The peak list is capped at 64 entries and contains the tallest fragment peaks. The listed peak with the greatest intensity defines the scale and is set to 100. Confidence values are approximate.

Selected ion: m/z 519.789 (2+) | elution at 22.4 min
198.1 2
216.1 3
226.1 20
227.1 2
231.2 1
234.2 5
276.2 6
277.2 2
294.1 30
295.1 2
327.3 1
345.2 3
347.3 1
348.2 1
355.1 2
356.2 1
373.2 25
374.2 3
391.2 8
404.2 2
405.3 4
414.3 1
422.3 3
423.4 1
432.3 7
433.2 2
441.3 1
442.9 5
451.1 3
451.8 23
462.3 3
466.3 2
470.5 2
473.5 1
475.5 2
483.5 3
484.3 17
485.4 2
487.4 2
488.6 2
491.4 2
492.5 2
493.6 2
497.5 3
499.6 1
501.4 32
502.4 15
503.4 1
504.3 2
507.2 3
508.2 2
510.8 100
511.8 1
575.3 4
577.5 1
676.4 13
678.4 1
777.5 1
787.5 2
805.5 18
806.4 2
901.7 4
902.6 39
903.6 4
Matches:
  K(+8.01)PETINYR(+10.01) (99%)
Mods: a heavy SILAC label on K1 and a heavy SILAC label on R8; Chemical formula: C33[13C]12H73N7[15N]6O14; Cleavages seen: 5 of 7; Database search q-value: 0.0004; Precursor neutral mass: 1037.563 Da; Order not fixed by the main ion series: N6-R8
Identified fragments:
198.1 2 ?
216.1 3 b2-H2O
226.1 20 ?
227.1 2 ?
231.2 1 ?
234.2 5 b2
276.2 6 ?
277.2 2 ?
294.1 30 ?
295.1 2 ?
327.3 1 ?
345.2 3 b3-H2O
347.3 1 ?
348.2 1 ?
355.1 2 ?
356.2 1 ?
373.2 25 ?
374.2 3 ?
391.2 8 ?
404.2 2 ?
405.3 4 ?
414.3 1 ?
422.3 3 ?
423.4 1 ?
432.3 7 ?
433.2 2 ?
441.3 1 ?
442.9 5 ?
451.1 3 ?
451.8 23 y7(2+)
462.3 3 y3
466.3 2 ?
470.5 2 ?
473.5 1 ?
475.5 2 ?
483.5 3 ?
484.3 17 ?
485.4 2 ?
487.4 2 ?
488.6 2 ?
491.4 2 ?
492.5 2 ?
493.6 2 ?
497.5 3 ?
499.6 1 ?
501.4 32 ?
502.4 15 ?
503.4 1 ?
504.3 2 ?
507.2 3 ?
508.2 2 ?
510.8 100 precursor-H2O(2+)
511.8 1 ?
575.3 4 y4
577.5 1 ?
676.4 13 y5
678.4 1 ?
777.5 1 ?
787.5 2 y6-H2O
805.5 18 y6
806.4 2 y6 M+1
901.7 4 ?
902.6 39 y7
903.6 4 y7 M+1

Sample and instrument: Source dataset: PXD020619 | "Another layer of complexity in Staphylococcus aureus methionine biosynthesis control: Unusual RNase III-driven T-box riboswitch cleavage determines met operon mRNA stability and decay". Organism(s): Staphylococcus aureus subsp. aureus str. Newman. Proteolytic enzyme: trypsin. Precursors were fragmented using CID. MS2 resolution: low (0.5 m/z tolerance).